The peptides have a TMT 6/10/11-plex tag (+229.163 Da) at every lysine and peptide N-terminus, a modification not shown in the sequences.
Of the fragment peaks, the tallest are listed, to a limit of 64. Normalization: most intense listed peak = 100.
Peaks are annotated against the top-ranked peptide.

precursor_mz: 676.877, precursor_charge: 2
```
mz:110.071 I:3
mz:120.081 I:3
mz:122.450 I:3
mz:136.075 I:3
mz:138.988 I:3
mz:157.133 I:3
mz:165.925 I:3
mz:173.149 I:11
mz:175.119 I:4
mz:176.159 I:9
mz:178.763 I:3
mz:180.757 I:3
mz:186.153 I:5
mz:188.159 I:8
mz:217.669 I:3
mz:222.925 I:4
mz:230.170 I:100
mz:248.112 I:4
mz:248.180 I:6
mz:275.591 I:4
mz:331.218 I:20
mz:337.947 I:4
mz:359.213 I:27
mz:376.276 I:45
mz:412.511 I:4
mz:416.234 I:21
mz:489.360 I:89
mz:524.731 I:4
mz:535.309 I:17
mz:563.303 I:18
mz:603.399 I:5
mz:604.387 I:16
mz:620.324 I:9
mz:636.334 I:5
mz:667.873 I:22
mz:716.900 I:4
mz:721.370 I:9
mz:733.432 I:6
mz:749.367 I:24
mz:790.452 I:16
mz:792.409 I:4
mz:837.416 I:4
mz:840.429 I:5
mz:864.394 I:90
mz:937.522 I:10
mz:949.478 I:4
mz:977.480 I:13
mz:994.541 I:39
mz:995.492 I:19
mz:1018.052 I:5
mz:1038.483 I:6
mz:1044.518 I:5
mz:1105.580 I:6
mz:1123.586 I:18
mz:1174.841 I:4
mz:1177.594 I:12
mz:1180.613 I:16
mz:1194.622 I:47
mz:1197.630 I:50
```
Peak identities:
| m/z | ion |
|---|---|
| 376.276 | y1 |
| 489.360 | y2 |
| 604.387 | y3 |
| 733.432 | y4 |
| 790.452 | y5 |
| 937.522 | y6 |
| 994.541 | y7 |
| 359.213 | b1 |
| 416.234 | b2 |
| 563.303 | b3 |
| 620.324 | b4 |
| 749.367 | b5 |
| 864.394 | b6 |
| 977.480 | b7 |
| 331.218 | a1 |
| 535.309 | a3 |
| 721.370 | a5 |
| 949.478 | a7 |
| 667.873 | p-H2O(2+) |
| 120.081 | imm F |
| 230.170 | tag ion |
Rank 1: EGFGEDLK [secure, 99%]
Elemental formula: C55[13C]8H99N11[15N]2O19; Calculated monoisotopic mass: 1351.7389 Da; Bonds covered: 7 of 7; From protein: Tetratricopeptide repeat, ankyrin repeat and coiled-coil containing 2 (TANC2, A0A8C0N7K3); Residues: 1361-1368; Protein's organism: Canis lupus; Neutral mass: 1351.739 Da

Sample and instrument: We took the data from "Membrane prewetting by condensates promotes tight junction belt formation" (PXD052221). The sample originates from Canis lupus familiaris. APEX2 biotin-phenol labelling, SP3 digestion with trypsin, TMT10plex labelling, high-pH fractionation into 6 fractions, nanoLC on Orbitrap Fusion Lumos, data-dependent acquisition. The protease used was trypsin. MS used: Orbitrap Fusion Lumos.